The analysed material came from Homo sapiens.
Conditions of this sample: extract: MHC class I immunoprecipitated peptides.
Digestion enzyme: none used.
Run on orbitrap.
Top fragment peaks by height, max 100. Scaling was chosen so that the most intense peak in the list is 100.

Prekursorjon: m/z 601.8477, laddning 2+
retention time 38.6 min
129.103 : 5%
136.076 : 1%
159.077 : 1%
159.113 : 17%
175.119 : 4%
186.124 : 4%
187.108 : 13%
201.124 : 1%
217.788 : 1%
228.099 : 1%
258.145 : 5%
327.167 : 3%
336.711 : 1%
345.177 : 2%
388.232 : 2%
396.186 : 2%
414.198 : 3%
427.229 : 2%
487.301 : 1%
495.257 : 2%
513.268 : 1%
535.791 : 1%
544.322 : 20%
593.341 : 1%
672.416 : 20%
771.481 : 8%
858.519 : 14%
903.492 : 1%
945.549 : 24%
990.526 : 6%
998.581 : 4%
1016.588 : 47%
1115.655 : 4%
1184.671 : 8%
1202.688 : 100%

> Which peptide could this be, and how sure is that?
1) SVASSVKGVVNR | 0.99

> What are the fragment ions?
175.119 → y1
388.232 → y3
487.301 → y4
544.322 → y5
672.416 → y6
336.711 → y6(2+)
771.481 → y7
858.519 → y8
945.549 → y9
1016.588 → y10
1115.655 → y11
187.108 → b2
258.145 → b3
345.177 → b4
998.581 → y10-H2O
327.167 → b4-H2O
414.198 → b5-H2O
513.268 → b6-H2O
159.113 → a2
1202.688 → precursor
159.077 → internal AS
186.124 → internal KG